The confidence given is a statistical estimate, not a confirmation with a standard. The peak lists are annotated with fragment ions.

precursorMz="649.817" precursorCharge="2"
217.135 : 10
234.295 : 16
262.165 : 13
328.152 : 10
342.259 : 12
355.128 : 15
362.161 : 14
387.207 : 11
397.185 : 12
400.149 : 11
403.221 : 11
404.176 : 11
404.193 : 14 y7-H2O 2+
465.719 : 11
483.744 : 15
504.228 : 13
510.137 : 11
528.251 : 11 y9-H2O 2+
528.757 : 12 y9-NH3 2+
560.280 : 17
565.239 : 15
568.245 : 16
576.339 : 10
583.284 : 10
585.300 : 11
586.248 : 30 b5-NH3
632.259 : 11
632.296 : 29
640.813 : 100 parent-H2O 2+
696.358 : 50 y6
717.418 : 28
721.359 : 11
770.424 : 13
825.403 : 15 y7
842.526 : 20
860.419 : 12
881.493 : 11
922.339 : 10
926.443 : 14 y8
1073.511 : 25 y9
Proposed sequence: QPFTEIYSEGK
Conf.: highly likely
Lower-ranked matches: none
Calculated monoisotopic mass: 1297.6190 Da; Intensity explained: 39%; Bonds covered: 4 of 10; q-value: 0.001; Source protein: Peptide hydrolase (CHGG_10606, Q2GN48); Position in protein: 108-118; Order not fixed by the main ion series: Q1-P2, I6-K11

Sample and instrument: This one is from Chaetomium globosum. Secretome reacted with probe 3-Bio or DMSO, acetone precipitated, captured on streptavidin magnetic beads, washed, trypsin digested on beads, EvoTip, timsTOF HT LC-MS/MS. Experimental condition: material: secretome; medium: Mandels medium with 10 g/L arabinoxylan; extract: streptavidin bead pull-down, tryptic digest. Cleavage enzyme: trypsin. Note that the instrument was timsTOF HT.